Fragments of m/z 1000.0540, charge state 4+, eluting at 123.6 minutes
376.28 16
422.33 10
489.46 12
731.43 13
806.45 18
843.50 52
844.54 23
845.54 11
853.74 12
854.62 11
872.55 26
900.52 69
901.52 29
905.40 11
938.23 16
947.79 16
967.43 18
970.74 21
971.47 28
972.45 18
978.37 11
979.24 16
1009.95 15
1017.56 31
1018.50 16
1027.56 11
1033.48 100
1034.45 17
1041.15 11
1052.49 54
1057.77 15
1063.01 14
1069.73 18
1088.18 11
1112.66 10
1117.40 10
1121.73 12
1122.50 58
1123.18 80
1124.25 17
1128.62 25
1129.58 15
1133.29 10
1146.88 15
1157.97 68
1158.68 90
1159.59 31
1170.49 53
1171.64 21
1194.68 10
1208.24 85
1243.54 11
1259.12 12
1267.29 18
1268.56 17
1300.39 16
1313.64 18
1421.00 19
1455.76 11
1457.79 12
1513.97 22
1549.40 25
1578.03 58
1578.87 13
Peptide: (+229.16)-QGFDLNIPGGEIDTSLK(+229.16)APDVDVSVAGPDAALK(+229.16) (good, 90%)
Mass error: +5.1 ppm
Explained intensity: 36%
Bond coverage: 11 of 32
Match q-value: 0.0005
Source protein: AHNAK nucleoprotein (Ahnak, E9Q616)
Protein positions: 4820-4852
Order taken from the database: Q1-I7, P8-S15, L16-K17, P19-V21, D22-V23, S24-V25, P28-A31
Interpreted peaks:
376.28 16 y1
422.33 10 y6²⁺
489.46 12 y2
731.43 13 n/a
806.45 18 n/a
843.50 52 y6
844.54 23 y6 iso1
845.54 11 n/a
853.74 12 n/a
854.62 11 n/a
872.55 26 n/a
900.52 69 y7
901.52 29 y7 iso1
905.40 11 n/a
938.23 16 n/a
947.79 16 n/a
967.43 18 n/a
970.74 21 n/a
971.47 28 y8
972.45 18 y8 iso1
978.37 11 n/a
979.24 16 n/a
1009.95 15 n/a
1017.56 31 b7
1018.50 16 b7 iso1
1027.56 11 n/a
1033.48 100 n/a
1034.45 17 n/a
1041.15 11 n/a
1052.49 54 n/a
1057.77 15 n/a
1063.01 14 n/a
1069.73 18 n/a
1088.18 11 n/a
1112.66 10 y18²⁺
1117.40 10 n/a
1121.73 12 n/a
1122.50 58 b17²⁺
1123.18 80 n/a
1124.25 17 n/a
1128.62 25 n/a
1129.58 15 n/a
1133.29 10 n/a
1146.88 15 n/a
1157.97 68 b18²⁺
1158.68 90 n/a
1159.59 31 n/a
1170.49 53 n/a
1171.64 21 n/a
1194.68 10 n/a
1208.24 85 n/a
1243.54 11 n/a
1259.12 12 n/a
1267.29 18 n/a
1268.56 17 n/a
1300.39 16 n/a
1313.64 18 b21²⁺
1421.00 19 b23²⁺
1455.76 11 b24-NH3²⁺ or b24-H2O²⁺
1457.79 12 n/a
1513.97 22 b25²⁺
1549.40 25 b26²⁺
1578.03 58 b27²⁺
1578.87 13 n/a

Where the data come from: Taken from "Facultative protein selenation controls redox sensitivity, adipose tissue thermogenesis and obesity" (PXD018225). Taxonomy: Mus musculus. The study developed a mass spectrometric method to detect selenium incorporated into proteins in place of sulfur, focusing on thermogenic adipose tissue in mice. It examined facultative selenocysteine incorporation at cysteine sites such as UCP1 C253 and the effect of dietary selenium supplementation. enzyme=trypsin. Recorded with CID fragmentation (instrument: LTQ Orbitrap Velos). MS2 resolution: low (0.5 m/z tolerance).